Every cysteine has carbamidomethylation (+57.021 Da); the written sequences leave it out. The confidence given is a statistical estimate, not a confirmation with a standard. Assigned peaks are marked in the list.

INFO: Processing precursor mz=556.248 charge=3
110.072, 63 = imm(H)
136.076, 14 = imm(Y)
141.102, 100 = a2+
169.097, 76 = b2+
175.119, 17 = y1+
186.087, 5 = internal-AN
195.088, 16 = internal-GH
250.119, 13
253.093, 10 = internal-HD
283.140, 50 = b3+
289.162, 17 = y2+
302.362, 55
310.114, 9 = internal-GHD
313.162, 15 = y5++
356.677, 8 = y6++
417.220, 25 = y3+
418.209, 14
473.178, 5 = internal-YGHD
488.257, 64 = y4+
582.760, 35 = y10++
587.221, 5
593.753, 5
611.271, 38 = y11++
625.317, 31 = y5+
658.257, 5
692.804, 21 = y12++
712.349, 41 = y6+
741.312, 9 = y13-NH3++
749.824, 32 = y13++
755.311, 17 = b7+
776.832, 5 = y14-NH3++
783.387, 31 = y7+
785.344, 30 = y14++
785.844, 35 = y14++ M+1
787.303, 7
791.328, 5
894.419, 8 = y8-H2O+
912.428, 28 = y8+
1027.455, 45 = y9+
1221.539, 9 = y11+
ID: PANYGHDEASHAQNR
ID confidence: very high, 99%
Could also be: none close
PTMs: none; Chemical formula: C68H99N25O25; From protein: Peptidoglycan-associated lipoprotein (pal, P26493); Residues: 152-166; Organism: Legionella pneumophila; Observed mass: 1665.722 Da

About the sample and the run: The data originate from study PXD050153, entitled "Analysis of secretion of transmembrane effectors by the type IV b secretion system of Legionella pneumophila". Species: Legionella pneumophila. The peptides result from digestion with trypsin. Instrument: Q Exactive; fragmentation: HCD.